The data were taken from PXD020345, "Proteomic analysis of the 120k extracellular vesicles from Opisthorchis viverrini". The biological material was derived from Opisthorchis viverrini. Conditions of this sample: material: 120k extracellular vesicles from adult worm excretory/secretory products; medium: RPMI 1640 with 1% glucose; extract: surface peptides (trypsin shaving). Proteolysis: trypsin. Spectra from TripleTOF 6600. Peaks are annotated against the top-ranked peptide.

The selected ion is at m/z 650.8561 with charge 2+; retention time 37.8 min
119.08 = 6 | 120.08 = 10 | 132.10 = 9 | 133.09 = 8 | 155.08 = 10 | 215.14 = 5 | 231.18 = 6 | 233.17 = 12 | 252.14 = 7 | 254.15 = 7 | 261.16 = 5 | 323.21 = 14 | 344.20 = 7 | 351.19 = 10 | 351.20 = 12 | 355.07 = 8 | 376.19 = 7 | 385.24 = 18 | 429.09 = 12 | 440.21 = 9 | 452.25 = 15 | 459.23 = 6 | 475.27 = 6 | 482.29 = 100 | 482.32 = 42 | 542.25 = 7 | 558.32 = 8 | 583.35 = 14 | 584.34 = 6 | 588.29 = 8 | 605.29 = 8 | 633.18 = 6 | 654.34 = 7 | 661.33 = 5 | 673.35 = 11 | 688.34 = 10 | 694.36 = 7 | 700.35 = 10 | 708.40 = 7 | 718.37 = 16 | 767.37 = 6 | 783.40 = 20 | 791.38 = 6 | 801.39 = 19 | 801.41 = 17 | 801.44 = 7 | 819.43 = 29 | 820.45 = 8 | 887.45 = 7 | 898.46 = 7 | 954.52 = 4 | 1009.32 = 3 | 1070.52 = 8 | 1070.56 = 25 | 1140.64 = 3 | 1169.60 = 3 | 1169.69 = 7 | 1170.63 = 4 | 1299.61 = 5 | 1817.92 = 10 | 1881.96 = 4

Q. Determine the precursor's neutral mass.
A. With 1.00728 as the proton mass, (m/z − 1.00728) × 2 = 1299.698 Da.

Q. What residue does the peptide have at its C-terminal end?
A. Residue: leucine or isoleucine (L/I).

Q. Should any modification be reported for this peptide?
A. No modifications to list.

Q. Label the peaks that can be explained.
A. 482.29 -> y5, 819.43 -> b7, 1070.56 -> b10, 801.41 -> b7-H2O, 718.37 -> b6, 583.35 -> y6, 233.17 -> a2, 351.20 -> internal-PPGV, 132.10 -> y1, 605.29 -> b5, 898.46 -> b8-H2O, 254.15 -> internal-PGV, 376.19 -> b3, 261.16 -> b2, 1169.60 -> b11

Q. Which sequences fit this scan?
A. FLDQTLTPPGVL
Chance of being right: 0.99